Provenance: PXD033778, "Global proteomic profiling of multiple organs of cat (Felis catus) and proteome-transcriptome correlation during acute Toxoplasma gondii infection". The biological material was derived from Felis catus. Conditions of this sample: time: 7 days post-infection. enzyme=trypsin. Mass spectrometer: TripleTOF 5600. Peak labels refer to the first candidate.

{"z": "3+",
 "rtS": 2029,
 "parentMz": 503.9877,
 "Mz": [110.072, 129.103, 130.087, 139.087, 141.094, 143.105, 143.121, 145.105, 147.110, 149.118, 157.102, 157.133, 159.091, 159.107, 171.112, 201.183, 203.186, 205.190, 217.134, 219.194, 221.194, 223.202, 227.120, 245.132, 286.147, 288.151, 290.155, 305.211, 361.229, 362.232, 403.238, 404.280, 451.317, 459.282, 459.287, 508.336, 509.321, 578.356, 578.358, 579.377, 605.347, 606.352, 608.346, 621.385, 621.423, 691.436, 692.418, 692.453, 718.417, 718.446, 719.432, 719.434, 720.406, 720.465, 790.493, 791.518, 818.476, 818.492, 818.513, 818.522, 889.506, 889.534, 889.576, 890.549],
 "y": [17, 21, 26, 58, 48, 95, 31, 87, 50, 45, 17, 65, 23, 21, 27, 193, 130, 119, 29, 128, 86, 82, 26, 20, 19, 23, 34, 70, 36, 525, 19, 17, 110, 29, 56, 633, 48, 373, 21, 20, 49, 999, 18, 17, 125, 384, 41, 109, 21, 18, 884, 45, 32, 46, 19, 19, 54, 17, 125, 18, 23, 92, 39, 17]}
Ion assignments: 451.317 = y1+ +K[iTRAQ8plex], 508.336 = y2+ +G, 621.423 = y3+ +L, 692.453 = y4+ +A, 791.518 = y5+ +V, 362.232 = b1+ +[iTRAQ8plex]-G, 459.287 = b2+ +P, 606.352 = b3+ +F, 719.434 = b4+ +L, 818.513 = b5+ +V, 889.534 = b6+ +A, 578.358 = a3+, 691.436 = a4+, 171.112 = internal VA, 305.211 = tag ion
Peptide: [iTRAQ8plex]-GPFLVALGK[iTRAQ8plex] - 99%
Modifications: an iTRAQ 8-plex tag on the N-terminus and an iTRAQ 8-plex tag on K9
Chemical formula: C58[13C]14H120N16[15N]2O16
Mass error: -8.4 ppm
Backbone bonds with an ion: 8 of 8
Organism: Felis catus
Observed mass: 1508.941 Da
Order not shown by the fragments: none